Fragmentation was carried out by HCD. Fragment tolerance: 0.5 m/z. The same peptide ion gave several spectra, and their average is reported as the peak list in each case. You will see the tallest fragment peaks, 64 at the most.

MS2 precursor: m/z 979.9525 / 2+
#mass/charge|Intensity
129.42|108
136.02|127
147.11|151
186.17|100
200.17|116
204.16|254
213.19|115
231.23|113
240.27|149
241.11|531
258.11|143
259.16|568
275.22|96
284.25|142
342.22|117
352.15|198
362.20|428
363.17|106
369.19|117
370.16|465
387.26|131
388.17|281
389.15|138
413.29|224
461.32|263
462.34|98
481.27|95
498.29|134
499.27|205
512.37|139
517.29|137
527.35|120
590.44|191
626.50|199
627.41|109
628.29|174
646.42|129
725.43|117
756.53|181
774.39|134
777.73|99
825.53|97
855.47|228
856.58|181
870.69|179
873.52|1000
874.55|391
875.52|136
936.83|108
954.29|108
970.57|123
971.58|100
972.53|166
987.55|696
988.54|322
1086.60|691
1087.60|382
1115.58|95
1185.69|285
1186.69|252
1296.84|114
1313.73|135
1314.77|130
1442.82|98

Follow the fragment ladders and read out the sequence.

The precursor has m/z 979.9525 and charge 2+, which gives a neutral mass of 1957.890 Da.

The y ladder begins at 19.018 (water plus a proton) and is read from the C-terminus:
y1 147.11: +128.09 = K/Q
y2 204.16: +57.05 = G
y3 275.22: +71.06 = A
y4 362.20: +86.98 = S
y5 461.32: +99.12 = V
y6 590.44: +129.12 = E
y8 873.52: +283.08 = a gap that may be P + W (this step gives no order)
y9 987.55: +114.03 = N
y10 1086.60: +99.05 = V
y11 1185.69: +99.09 = V
y12 1313.73: +128.04 = K/Q
y13 1442.82: +129.09 = E
Gap between the last y ion and the whole peptide (MH+): 516.08 = an open gap

b series, read from the N-terminus, starting from a proton (1.007):
b2 259.16: +258.15 = maybe E + E
b3 388.17: +129.01 = E
b4 517.29: +129.12 = E
b5 646.42: +129.13 = E
b6 774.39: +127.97 = K/Q
b8 972.53: +198.14 = a gap that may be P + T, or V + V (this step gives no order)

These singly charged ions give only part of the sequence: <gap 258.15>EEE(K/Q)VVN<gap 283.08>EVSAG(K/Q).

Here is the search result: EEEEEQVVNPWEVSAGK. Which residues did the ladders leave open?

258.15: EE, 258.085 by calculation
283.08: PW, 283.132 by calculation
Whole peptide: calculated 1957.891 Da, measured 1957.890.

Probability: 99%
Annotation: 147.11: y1, 186.17: y2-H2O, 204.16: y2, 231.23: a2, 241.11: b2-H2O, 259.16: b2, 275.22: y3, 362.20: y4, 363.17: y4 isotope, 370.16: b3-H2O, 388.17: b3, 461.32: y5, 462.34: y5 isotope, 499.27: b4-H2O, 517.29: b4, 590.44: y6, 628.29: b5-H2O, 646.42: b5, 774.39: b6, 855.47: b7-H2O or y8-H2O, 873.52: y8, 874.55: y8 isotope, 970.57: y9-NH3, 972.53: b8, 987.55: y9, 988.54: y9 isotope, 1086.60: y10, 1087.60: y10 isotope, 1185.69: y11, 1186.69: y11 isotope, 1313.73: y12, 1314.77: y12 isotope, 1442.82: y13